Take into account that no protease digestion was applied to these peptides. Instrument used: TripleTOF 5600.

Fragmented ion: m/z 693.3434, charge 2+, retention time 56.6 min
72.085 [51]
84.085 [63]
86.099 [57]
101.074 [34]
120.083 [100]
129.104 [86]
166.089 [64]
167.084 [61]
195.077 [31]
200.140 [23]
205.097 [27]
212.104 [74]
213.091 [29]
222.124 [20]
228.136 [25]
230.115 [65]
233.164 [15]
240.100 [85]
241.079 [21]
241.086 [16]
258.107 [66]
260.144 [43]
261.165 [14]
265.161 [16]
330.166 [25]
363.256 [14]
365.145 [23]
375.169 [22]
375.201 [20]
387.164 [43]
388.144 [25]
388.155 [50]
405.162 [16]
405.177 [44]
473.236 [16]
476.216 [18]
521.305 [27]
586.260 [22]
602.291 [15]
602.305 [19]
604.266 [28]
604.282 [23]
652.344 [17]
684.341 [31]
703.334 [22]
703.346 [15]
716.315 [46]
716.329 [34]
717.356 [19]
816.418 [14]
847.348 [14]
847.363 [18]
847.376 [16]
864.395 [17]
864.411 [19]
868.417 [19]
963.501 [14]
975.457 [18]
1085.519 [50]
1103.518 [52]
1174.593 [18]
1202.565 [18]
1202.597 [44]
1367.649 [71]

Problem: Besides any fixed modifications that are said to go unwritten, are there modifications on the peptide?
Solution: No, none.

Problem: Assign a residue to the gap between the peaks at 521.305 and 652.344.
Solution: Gap 131.039: methionine (M), residue mass 131.040.

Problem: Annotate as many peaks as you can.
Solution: 521.31 = y4; 652.34 = y5 +M; 868.42 = y7 +TD; 258.11 = b2 +QE; 405.18 = b3 +F; 375.20 = y3-H2O; 241.08 = b2-NH3; 387.16 = b3-H2O; 388.14 = b3-NH3; 716.32 = b6-H2O; 847.36 = b7-H2O; 975.46 = b8-H2O; 1103.52 = b9-H2O; 602.29 = b10-NH3²⁺; 230.12 = a2; 330.17 = internal LTD; 375.17 = internal DMK; 476.22 = internal TDMK

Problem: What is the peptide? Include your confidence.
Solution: {"QEFLTDMKQVF": 0.99}

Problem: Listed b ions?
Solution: b2 and b3.

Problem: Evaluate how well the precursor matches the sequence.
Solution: Calculated m/z 693.3421 implies an error of +1.8 ppm.

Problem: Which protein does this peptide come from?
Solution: Tyrosine-protein kinase BAZ1B (BAZ1B, Q9UIG0), residues 1402 to 1412.